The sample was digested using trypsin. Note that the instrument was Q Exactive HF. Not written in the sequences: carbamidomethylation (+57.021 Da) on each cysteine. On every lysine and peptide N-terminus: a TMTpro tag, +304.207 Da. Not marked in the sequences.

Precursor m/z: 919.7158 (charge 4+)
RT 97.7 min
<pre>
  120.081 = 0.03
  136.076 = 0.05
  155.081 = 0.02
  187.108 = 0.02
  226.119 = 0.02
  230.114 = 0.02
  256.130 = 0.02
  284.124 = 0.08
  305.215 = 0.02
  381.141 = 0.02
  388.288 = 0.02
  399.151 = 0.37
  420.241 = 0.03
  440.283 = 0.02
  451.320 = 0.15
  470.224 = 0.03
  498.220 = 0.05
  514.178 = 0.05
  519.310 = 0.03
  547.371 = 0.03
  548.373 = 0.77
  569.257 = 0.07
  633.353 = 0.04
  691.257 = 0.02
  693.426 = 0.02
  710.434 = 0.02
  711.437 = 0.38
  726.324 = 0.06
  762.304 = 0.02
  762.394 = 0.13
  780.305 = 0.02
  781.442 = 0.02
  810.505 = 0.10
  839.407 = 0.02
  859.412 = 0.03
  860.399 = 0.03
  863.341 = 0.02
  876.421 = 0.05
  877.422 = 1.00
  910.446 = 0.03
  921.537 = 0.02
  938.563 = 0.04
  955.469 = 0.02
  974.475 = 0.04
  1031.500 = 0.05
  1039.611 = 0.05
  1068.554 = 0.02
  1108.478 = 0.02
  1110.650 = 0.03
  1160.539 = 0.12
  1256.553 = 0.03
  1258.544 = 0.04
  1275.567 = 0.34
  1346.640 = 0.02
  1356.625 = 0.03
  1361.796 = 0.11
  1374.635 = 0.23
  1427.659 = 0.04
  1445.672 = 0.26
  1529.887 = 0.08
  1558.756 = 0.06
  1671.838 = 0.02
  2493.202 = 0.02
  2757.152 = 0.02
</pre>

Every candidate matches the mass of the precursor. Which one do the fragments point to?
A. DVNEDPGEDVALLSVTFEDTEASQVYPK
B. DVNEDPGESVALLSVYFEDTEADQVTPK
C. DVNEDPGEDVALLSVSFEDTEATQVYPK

It is C, DVNEDPGEDVALLSVSFEDTEATQVYPK.

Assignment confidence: 99%
Assignments: 120.081 = F immonium; 136.076 = Y immonium; 155.081 = int PG; 187.108 = int SV; 230.114 = int TQ; 284.124 = int PGE; 305.215 = intact tag; 399.151 = int EDPG; 420.241 = b1; 451.320 = y1; 498.220 = int PGEDV; 519.310 = b2; 548.373 = y2; 569.257 = int PGEDVA; 633.353 = b3; 693.426 = y3-18; 711.437 = y3; 762.394 = b4; 810.505 = y4; 859.412 = b5-18; 860.399 = b5-17; 877.422 = b5; 921.537 = y5-17; 938.563 = y5; 974.475 = b6; 1031.500 = b7; 1039.611 = y6; 1110.650 = y7; 1160.539 = b8; 1258.544 = b9-17; 1275.567 = b9; 1346.640 = a10; 1356.625 = b10-18; 1374.635 = b10; 1427.659 = b11-18; 1445.672 = b11; 1558.756 = b12; 1671.838 = b13